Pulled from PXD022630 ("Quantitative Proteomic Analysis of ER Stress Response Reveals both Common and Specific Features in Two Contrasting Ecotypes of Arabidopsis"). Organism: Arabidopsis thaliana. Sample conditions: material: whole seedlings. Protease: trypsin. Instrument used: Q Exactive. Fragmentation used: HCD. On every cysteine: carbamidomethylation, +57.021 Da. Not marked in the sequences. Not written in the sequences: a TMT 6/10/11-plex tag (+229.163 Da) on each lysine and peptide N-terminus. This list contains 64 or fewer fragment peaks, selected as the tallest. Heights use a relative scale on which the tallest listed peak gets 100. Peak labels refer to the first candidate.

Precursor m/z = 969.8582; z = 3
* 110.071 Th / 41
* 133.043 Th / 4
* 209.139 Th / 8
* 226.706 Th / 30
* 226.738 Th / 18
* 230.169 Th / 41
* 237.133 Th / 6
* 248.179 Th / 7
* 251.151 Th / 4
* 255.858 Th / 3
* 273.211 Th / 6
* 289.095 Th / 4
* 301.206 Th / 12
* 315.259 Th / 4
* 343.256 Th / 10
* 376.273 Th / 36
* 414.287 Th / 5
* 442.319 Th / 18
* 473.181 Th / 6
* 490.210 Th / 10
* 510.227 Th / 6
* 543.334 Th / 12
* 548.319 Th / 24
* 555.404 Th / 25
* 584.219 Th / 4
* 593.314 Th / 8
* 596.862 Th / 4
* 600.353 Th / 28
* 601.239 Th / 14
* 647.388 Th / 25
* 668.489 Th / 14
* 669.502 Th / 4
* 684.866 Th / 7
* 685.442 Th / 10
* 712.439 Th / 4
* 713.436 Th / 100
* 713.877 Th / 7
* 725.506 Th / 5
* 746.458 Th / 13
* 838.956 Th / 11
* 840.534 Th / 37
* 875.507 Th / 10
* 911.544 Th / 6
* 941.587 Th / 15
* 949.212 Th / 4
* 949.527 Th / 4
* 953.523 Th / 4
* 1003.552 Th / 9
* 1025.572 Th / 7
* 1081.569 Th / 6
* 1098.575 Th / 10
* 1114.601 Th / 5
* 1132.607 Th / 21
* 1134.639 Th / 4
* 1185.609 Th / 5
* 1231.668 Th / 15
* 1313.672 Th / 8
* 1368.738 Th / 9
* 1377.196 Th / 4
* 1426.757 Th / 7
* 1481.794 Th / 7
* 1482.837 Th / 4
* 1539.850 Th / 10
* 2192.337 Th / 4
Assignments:
376.273,y1
548.319,y3
647.388,y4
746.458,y5
875.507,y6
1003.552,y7
1132.607,y8
1231.668,y9
1368.738,y10
684.866,y10^2+
1481.794,y11
301.206,b1
414.287,b2
543.334,b3
600.353,b4
713.436,b5
911.544,b7
1025.572,b8
1185.609,b9
1313.672,b10
1426.757,b11
1539.850,b12
838.956,b13^2+
1081.569,b17^2+
1114.601,y8-H2O
273.211,a1
685.442,a5
209.139,HV-CO internal
237.133,HV internal
251.151,LH internal
289.095,CQ internal
473.181,PTNC internal
601.239,PTNCQ internal
110.071,immonium H
133.043,immonium C(cam)
230.169,cleaved tag
Suggested sequence: AIEGIPTNCQILHVEQEVVGDK
Confidence in the match: 99%
Mods: only the fixed ones; Chemical formula: C121[13C]8H213N31[15N]2O40S; Mass error: -1.7 ppm; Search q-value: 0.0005; Specificity: one end was not made by the enzyme